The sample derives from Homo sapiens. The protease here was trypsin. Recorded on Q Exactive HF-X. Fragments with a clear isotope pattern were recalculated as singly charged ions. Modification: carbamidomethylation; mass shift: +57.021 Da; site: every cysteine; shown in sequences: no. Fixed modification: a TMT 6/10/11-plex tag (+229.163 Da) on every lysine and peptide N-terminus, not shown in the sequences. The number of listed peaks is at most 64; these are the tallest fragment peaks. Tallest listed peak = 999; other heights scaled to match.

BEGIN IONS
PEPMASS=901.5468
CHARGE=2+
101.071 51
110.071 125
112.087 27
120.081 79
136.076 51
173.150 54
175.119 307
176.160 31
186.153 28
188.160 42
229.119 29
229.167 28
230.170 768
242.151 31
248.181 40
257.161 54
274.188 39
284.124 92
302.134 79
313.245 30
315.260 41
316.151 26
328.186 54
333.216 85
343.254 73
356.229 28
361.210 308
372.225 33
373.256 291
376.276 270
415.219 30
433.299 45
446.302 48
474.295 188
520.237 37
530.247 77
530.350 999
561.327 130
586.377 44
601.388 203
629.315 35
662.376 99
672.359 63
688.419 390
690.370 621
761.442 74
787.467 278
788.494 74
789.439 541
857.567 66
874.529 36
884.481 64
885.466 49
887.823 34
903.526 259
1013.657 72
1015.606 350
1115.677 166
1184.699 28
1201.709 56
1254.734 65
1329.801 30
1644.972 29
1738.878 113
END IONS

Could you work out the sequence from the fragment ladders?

Precursor record: m/z 901.5468 | charge 2+ | neutral mass 1801.079 Da.

y series from the C-terminal end, starting value H2O + H+ (19.018):
y1 376.276: +357.258 = K(+229.16)
y2 433.299: +57.023 = G
y3 530.350: +97.051 = P
y4 601.388: +71.038 = A
y5 688.419: +87.031 = S
y ion 1013.657: +325.238 = a gap, left open
From the last y ion to the intact peptide (MH+): 788.43 = a gap, left open

b series, N-terminal end first, starting from the mass of a proton (1.007):
b1 361.210: +360.203 = M with the terminal +229.16
b2 474.295: +113.085 = L/I
b3 561.327: +87.032 = S
b4 690.370: +129.043 = E
b5 789.439: +99.069 = V
b7 1015.606: +226.167 = perhaps L/I + L/I
b9 1201.709: +186.103 = a gap consistent with S + V

Given the precursor mass, the b ion at 1015.606 and the y ion at 688.419 break bonds that are 99.07 apart: V

That gives MLSEV<gap 226.167>VSAPGK; these steps do not settle the rest. Any L could be I.

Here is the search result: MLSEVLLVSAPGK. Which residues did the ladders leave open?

Gap 226.167 -> LL (226.168)
Whole peptide: calculated 1801.079 Da, measured 1801.079.

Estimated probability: 99%
Matched peaks: 229.12 (internal-EV), 230.17 (cleaved tag), 316.15 (internal-SEV), 333.22 (a(1)), 361.21 (b(1)), 376.28 (y(1)), 433.30 (y(2)), 446.30 (a(2)), 474.30 (b(2)), 530.35 (y(3)), 561.33 (b(3)), 601.39 (y(4)), 662.38 (a(4)), 672.36 (b(4)-H2O), 688.42 (y(5)), 690.37 (b(4)), 761.44 (a(5)), 789.44 (b(5)), 1013.66 (y(8)), 1015.61 (b(7)), 1201.71 (b(9)), 1254.73 (b(10)-H2O)